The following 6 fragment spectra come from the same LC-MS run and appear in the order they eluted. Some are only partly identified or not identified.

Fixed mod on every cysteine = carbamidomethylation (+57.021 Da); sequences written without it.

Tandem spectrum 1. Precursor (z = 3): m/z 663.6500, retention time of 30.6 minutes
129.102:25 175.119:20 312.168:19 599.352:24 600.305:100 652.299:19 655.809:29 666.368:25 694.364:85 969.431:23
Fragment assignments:
- y1 +R, 175.119
- y8, 969.431
- b5^2+, 312.168
- b6 +A, 694.364
- a6, 666.368
Hits:
#1 RLEHSAPTQETSSNFER, probability 90%

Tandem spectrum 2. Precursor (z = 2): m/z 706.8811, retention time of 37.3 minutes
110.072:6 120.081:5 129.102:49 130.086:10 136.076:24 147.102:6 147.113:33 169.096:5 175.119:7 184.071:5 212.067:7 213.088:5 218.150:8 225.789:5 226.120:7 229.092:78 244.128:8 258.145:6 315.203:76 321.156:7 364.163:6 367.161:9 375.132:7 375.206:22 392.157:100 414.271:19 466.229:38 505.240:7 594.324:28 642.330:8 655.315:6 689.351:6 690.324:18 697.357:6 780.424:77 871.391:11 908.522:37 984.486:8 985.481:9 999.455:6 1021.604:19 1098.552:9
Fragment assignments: nothing assigned
Hits: unknown

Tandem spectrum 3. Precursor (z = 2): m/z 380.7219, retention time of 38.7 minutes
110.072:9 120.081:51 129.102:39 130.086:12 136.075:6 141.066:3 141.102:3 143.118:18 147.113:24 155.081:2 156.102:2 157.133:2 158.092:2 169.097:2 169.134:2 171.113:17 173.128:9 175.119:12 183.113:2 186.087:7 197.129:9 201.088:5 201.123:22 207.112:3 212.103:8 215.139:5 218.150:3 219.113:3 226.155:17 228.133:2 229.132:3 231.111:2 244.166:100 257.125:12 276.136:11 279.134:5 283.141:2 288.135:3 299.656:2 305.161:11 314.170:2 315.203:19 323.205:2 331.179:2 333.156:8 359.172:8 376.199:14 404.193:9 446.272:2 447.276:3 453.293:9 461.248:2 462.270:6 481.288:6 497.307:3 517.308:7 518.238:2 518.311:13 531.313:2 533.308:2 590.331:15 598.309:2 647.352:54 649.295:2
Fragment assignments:
- y1 +K, 147.113
- y2 +P, 244.166
- y3 +A, 315.203
- y4 +F, 462.270
- y5 +A, 533.308
- y6 +G, 590.331
- y7 +G, 647.352
- b2 +LG, 171.113
- b3 +G, 228.133
- y1-H2O, 129.102
- y1-NH3, 130.086
- y2-H2O, 226.155
- a2, 143.118
- AP-CO internal, 141.102
- AP internal, 169.097
- GGA internal, 186.087
- AF internal, 219.113
- GAF internal, 276.136
- GGAF internal, 333.156
- imm(F), 120.081
Hits:
#1 LGGAFAPK, probability 90%

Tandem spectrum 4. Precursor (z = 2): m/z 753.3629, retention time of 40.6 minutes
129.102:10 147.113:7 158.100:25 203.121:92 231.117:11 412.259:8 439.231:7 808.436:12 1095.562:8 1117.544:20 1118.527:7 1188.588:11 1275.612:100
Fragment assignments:
- y1 +K, 147.113
- y12, 1188.588
- y13 +S, 1275.612
- b2 +MV, 231.117
- y1-H2O, 129.102
- a2, 203.121
Hits:
#1 MVSEKMAGGENPAGK, probability 30%
#2 another sequence or form, probability 70%

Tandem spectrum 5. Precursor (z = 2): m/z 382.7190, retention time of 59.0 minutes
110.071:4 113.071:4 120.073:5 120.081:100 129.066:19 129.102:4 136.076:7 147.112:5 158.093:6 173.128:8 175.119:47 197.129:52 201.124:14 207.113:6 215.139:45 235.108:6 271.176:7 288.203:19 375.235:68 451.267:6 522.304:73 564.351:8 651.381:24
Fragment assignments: nothing assigned
Hits: unassigned

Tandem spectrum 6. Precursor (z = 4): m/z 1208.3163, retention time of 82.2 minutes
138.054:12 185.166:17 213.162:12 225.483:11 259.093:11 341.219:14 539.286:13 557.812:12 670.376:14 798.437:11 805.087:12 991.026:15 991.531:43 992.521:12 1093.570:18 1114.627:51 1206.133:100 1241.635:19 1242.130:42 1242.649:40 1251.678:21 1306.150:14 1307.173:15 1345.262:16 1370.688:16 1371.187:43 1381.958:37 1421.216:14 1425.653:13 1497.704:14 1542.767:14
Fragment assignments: nothing assigned
Hits: unknown

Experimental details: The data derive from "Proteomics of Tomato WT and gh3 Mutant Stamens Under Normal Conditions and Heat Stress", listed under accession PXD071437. organism=Solanum lycopersicum. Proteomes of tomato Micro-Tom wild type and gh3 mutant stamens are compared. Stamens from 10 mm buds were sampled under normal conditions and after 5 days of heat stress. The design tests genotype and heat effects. Sample details: strain: Micro-Tom; material: stamens from 10 mm floral buds. enzyme=trypsin. Data were collected on Q Exactive.